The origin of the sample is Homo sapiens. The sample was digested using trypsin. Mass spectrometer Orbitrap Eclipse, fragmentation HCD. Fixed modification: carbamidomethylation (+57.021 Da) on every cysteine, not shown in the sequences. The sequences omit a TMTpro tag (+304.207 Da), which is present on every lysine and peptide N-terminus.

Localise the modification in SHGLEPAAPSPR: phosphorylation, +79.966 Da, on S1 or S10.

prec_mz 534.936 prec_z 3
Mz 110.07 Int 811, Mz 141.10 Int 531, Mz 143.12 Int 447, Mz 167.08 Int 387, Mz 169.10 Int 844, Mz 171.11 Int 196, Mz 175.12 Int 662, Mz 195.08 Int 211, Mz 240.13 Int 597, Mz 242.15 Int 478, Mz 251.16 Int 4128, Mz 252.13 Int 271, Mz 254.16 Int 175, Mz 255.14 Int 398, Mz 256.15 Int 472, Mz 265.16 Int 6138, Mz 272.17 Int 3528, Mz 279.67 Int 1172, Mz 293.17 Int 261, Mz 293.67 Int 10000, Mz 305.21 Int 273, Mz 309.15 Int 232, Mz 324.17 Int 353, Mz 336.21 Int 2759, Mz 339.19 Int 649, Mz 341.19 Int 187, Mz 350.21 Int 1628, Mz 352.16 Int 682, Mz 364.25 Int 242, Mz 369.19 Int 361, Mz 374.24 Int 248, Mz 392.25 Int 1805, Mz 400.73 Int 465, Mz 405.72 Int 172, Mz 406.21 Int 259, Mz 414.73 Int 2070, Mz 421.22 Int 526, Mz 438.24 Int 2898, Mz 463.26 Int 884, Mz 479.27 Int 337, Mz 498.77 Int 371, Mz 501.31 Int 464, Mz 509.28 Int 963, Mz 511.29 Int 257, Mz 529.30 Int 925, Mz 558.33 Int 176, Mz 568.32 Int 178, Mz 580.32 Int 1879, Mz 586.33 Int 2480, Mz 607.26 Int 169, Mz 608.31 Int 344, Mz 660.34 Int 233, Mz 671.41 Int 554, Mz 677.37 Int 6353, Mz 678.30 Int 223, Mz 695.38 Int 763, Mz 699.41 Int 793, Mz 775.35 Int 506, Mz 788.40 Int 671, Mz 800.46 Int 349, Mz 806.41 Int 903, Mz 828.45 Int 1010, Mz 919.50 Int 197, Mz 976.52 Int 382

Modification site S10, peptide SHGLEPAAPS[Phospho]PR. What is seen for b2++ at 265.16, b3++ at 293.67 and b3 at 586.33 fits S10 and does not fit S1.

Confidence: almost certain
Marked peaks: 110.07 -> imm H; 141.10 -> int PA-CO; 143.12 -> int GL-CO; 169.10 -> int PA; 171.11 -> int GL; 175.12 -> y1; 240.13 -> int PAA; 254.16 -> y2-H2O; 255.14 -> y2-NH3; 256.15 -> b2-H2O++; 265.16 -> b2++; 272.17 -> y2; 293.67 -> b3++; 305.21 -> whole tag; 339.19 -> y7-H3PO4++; 341.19 -> y3-H3PO4; 350.21 -> b4++; 364.25 -> a1; 392.25 -> b1; 405.72 -> b5-H2O++; 414.73 -> b5++; 438.24 -> y4-H3PO4; 463.26 -> b6++; 498.77 -> b7++; 501.31 -> a2; 509.28 -> y5-H3PO4; 511.29 -> b2-H2O; 529.30 -> b2; 558.33 -> a3; 568.32 -> b3-H2O; 580.32 -> y6-H3PO4; 586.33 -> b3; 607.26 -> y5; 671.41 -> a4; 677.37 -> y7-H3PO4; 678.30 -> y6; 699.41 -> b4; 775.35 -> y7; 800.46 -> a5; 806.41 -> y8-H3PO4; 828.45 -> b5; 919.50 -> y9-H3PO4; 976.52 -> y10-H3PO4